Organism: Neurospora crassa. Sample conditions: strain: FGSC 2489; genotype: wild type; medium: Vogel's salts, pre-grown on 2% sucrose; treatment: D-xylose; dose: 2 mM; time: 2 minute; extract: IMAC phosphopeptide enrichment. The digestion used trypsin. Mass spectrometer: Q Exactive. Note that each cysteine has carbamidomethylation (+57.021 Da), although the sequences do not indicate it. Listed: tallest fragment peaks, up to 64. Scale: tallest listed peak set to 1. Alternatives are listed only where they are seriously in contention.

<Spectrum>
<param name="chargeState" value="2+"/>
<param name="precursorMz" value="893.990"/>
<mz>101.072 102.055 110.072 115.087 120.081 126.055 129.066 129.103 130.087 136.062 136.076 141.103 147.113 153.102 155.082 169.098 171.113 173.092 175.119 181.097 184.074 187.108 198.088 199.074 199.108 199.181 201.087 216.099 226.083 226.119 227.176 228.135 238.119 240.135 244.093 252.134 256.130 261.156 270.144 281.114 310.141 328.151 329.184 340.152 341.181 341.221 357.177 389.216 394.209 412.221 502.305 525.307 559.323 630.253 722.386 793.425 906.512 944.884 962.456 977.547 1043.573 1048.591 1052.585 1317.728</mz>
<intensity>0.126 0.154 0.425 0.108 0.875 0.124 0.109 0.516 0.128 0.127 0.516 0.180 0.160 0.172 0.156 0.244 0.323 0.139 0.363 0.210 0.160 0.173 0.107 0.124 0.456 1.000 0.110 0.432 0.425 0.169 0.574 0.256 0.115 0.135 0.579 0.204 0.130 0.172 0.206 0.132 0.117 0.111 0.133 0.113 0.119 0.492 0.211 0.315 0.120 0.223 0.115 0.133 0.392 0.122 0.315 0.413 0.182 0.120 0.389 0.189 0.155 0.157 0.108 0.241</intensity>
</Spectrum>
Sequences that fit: {"IINEPTAAAIAYGLGANK": "very high, 99%"}
Formula: C80H131N21O25; Matched intensity: 48%; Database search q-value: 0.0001; Precursor neutral mass: 1785.965 Da
Annotation:
102.06 → Imm-E
129.10 → y1-H2O
130.09 → y1-NH3
136.08 → Imm-Y
147.11 → y1
199.18 → a2
227.18 → b2
228.14 → int(GLG)
252.13 → int(PTA-H2O)
261.16 → y2
270.14 → int(PTA)
310.14 → int(EPT-H2O)
328.15 → int(EPT)
341.18 → int(PTAA)
341.22 → b3
357.18 → int(INE)
389.22 → y4
412.22 → int(PTAAA)
502.31 → y5
525.31 → int(PTAAAI)
559.32 → y6
722.39 → y7
793.43 → y8
906.51 → y9
977.55 → y10
1048.59 → y11
1317.73 → y14